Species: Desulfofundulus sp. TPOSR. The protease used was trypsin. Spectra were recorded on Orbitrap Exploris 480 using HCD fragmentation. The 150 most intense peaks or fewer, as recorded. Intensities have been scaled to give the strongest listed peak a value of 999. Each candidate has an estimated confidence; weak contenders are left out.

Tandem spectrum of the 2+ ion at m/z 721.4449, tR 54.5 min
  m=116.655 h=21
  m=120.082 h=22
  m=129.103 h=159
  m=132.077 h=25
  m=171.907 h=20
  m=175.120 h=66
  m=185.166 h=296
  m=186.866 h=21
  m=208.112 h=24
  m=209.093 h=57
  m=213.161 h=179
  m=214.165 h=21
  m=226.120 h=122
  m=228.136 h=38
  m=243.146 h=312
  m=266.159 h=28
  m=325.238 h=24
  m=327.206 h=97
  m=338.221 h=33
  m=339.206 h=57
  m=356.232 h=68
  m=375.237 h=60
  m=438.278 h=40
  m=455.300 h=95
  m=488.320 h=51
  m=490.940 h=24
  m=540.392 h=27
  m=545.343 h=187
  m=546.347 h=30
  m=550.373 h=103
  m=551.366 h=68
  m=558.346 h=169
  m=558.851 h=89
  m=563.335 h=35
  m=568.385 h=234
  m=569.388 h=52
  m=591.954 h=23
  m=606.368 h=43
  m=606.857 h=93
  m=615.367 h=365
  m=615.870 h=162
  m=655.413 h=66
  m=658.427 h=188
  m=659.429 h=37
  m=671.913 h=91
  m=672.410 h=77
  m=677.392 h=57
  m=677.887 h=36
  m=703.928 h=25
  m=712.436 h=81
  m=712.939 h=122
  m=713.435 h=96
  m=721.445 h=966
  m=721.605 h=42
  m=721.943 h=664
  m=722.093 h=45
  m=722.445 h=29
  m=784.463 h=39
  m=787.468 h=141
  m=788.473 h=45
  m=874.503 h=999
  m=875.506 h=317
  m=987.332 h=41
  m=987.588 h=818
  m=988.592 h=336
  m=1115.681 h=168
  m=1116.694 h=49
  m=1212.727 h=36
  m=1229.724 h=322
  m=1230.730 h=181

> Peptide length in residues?
13 residues in total.

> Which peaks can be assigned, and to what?
175.120 (y1) | 185.166 (a2) | 213.161 (b2) | 214.165 (b2 M+1) | 228.136 (internal-IN) | 243.146 (internal-NK) | 327.206 (b3) | 356.232 (internal-INK) | 375.237 (y3) | 438.278 (b4-NH3) | 455.300 (b4) | 488.320 (y4) | 540.392 (a5) | 545.343 (y5) | 546.347 (y5 M+1) | 550.373 (b5-H2O) | 558.346 (y10^2) | 558.851 (y10^2 M+1) | 568.385 (b5) | 569.388 (b5 M+1) | 606.368 (y11-H2O^2) | 606.857 (y11-NH3^2) | 615.367 (y11^2) | 615.870 (y11^2 M+1) | 655.413 (b6) | 658.427 (y6) | 659.429 (y6 M+1) | 671.913 (y12^2) | 672.410 (y12^2 M+1) | 712.436 (parent-H2O^2) | 712.939 (parent-NH3^2) | 713.435 (parent-NH3^2 M+1) | 721.445 (parent^2) | 721.943 (parent^2 M+1) | 722.445 (parent^2 M+2) | 784.463 (b7) | 787.468 (y7) | 788.473 (y7 M+1) | 874.503 (y8) | 875.506 (y8 M+1) | 987.588 (y9) | 988.592 (y9 M+1) | 1115.681 (y10) | 1116.694 (y10 M+1) | 1229.724 (y11) | 1230.730 (y11 M+1)

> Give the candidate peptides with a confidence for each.
VINKLSELGLSLR - 0.99

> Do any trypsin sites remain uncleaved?
No cut occurred after K4, so the count is 1.

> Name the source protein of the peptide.
DNA-directed RNA polymerase subunit alpha (rpoA, A0A1M6GAI9, Desulfofundulus thermosubterraneus), residues 299 to 311.